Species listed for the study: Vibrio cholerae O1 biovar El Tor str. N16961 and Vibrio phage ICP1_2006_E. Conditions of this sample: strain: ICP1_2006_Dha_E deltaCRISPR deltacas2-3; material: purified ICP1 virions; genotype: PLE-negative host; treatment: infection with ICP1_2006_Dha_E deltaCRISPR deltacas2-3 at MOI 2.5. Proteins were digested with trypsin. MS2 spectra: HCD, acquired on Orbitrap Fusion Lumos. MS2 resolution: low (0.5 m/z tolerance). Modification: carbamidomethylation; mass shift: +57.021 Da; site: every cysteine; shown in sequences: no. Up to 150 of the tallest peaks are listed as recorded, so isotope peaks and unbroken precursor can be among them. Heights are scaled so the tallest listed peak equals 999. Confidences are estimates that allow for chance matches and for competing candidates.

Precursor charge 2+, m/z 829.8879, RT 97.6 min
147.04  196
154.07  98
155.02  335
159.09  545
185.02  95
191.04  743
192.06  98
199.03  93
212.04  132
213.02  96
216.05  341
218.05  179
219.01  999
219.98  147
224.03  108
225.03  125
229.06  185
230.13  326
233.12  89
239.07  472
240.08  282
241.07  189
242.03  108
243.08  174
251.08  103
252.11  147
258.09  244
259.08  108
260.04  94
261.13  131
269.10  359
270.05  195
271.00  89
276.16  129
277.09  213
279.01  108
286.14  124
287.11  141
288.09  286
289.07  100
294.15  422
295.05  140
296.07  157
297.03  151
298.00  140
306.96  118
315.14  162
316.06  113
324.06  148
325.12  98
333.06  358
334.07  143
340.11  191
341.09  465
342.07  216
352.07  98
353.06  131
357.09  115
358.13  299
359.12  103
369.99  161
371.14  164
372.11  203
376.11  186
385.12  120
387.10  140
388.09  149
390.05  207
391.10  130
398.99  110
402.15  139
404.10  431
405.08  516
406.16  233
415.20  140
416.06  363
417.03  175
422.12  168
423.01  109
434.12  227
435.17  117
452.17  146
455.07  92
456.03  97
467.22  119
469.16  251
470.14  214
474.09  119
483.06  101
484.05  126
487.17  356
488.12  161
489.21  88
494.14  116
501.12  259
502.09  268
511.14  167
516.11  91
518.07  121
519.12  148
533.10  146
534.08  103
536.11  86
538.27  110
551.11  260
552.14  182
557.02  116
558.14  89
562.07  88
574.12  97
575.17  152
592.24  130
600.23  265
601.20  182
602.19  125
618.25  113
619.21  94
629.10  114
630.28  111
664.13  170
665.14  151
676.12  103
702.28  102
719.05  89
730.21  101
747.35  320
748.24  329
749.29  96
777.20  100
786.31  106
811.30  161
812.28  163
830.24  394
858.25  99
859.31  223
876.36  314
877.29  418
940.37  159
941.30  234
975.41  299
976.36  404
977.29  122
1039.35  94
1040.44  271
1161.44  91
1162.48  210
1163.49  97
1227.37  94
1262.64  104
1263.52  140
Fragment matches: 219.01 -> b2, 191.04 -> a2, 159.09 -> immonium W, 404.10 -> y3-H2O, 294.15 -> y2, 416.06 -> b4-H2O, 333.06 -> b3, 551.11 -> y4, 434.12 -> b4, 147.04 -> y1, 422.12 -> y3, 315.14 -> b3-H2O, 811.30 -> y6, 940.37 -> y7, 592.24 -> a5, 702.28 -> b6-NH3, 1039.35 -> y8
Possible sequences:
1) M[+15.9949]ANTWVEFLEQM[+15.9949]K	confident, 99%
Mods: oxidation on M1 and oxidation on M12 | Chemical formula: C73H111N17O23S2 | Monoisotopic mass: 1657.7480 Da | Precursor mass error: +8.0 ppm | Explained intensity: 20% | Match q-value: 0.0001